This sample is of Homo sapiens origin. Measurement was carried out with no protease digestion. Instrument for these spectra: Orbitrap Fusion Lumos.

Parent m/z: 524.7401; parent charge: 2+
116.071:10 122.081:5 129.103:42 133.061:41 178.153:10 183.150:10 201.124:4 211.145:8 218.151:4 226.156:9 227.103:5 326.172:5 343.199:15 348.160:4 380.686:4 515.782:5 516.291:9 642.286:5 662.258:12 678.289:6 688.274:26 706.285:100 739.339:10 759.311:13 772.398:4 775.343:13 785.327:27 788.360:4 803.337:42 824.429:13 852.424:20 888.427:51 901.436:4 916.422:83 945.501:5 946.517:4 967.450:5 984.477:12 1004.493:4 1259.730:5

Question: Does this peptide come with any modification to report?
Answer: Yes. Modification list: oxidation on M1.

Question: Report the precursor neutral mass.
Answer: A neutral mass of 1047.466 Da follows from (m/z − 1.00728) × 2.

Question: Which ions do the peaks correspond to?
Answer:
133.061	y1 +N
343.199	y3 +PI
772.398	y7
901.436	y8 +E
706.285	b6
803.337	b7 +P
916.422	b8 +I
326.172	y3-NH3
642.286	b6-CH4SO
688.274	b6-H2O
739.339	b7-CH4SO
785.327	b7-H2O
852.424	b8-CH4SO
678.289	a6
775.343	a7
888.427	a8
183.150	internal PI-CO
211.145	internal PI

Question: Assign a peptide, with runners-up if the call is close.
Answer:
* M(ox)EDRGTPIN | very high

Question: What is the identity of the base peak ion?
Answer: The peak at m/z 706.285 is the ion b6, which here means the first 6 residues (MEDRGT), charge 1+.

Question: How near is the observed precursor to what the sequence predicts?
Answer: We calculate m/z 524.7400, so the error is +0.1 ppm.

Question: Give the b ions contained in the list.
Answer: b6, b7 and b8.